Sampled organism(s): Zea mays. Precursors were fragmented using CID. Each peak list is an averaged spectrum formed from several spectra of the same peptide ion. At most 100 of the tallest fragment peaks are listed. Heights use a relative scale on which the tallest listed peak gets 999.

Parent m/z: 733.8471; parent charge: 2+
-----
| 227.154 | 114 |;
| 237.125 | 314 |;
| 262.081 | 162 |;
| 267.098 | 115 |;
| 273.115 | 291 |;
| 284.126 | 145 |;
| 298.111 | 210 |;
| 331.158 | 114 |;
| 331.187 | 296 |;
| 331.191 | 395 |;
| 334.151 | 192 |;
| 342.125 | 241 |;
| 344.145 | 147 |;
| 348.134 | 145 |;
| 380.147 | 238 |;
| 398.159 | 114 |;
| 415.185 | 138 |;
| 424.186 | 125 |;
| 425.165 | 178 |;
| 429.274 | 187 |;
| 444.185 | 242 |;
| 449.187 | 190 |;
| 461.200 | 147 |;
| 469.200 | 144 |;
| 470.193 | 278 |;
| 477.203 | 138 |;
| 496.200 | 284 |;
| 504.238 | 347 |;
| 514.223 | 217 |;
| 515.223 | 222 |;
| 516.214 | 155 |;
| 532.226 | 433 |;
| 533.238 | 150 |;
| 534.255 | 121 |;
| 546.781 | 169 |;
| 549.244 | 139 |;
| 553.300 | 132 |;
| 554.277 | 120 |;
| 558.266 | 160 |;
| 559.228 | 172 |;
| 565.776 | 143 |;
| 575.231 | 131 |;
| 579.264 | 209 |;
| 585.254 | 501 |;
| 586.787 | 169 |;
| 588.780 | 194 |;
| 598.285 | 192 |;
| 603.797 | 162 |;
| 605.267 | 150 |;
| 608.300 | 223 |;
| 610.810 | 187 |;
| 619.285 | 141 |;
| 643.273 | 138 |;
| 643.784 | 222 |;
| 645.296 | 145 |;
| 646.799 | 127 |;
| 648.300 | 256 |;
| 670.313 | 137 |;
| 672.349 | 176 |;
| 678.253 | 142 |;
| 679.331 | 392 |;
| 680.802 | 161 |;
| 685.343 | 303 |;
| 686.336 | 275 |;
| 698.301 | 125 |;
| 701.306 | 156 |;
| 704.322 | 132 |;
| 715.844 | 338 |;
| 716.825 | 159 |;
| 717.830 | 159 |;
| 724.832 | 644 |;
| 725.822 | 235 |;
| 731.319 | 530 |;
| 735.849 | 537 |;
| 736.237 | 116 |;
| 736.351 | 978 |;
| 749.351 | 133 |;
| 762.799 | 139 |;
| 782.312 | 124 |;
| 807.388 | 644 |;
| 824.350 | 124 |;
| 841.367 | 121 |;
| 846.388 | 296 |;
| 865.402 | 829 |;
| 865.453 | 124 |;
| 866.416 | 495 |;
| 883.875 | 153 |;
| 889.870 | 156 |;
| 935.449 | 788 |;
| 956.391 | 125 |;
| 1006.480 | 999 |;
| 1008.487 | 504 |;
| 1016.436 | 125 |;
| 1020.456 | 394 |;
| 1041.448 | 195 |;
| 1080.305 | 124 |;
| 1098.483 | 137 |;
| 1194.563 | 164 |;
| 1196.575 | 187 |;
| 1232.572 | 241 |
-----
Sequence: GGGTSTAAGAGAGGYSPK
P(correct): 99%
Modifications: none | Theoretical neutral mass: 1465.6797 Da | Matched intensity: 39% | Backbone bonds with an ion: 10 of 17 | Order taken from the database: A8-G9, G13-Y15, S16-K18
Explained peaks: 273.12 is b4, 331.16 is int STAA, 331.19 is y3, 342.13 is b5-H2O, 424.19 is y10-NH3 2+, 461.20 is b6, 504.24 is a7, 514.22 is b7-H2O, 532.23 is b7, 533.24 is b7 iso1, 534.26 is y5-NH3, 554.28 is y13 2+, 585.25 is b8-H2O, 588.78 is y14-H2O 2+, 608.30 is y6, 648.30 is y15 2+, 679.33 is y7, 724.83 is precursor-H2O 2+, 731.32 is b10, 736.35 is y8, 807.39 is y9, 841.37 is b12-H2O, 846.39 is y10-H2O, 935.45 is y11, 1006.48 is y12, 1194.56 is y14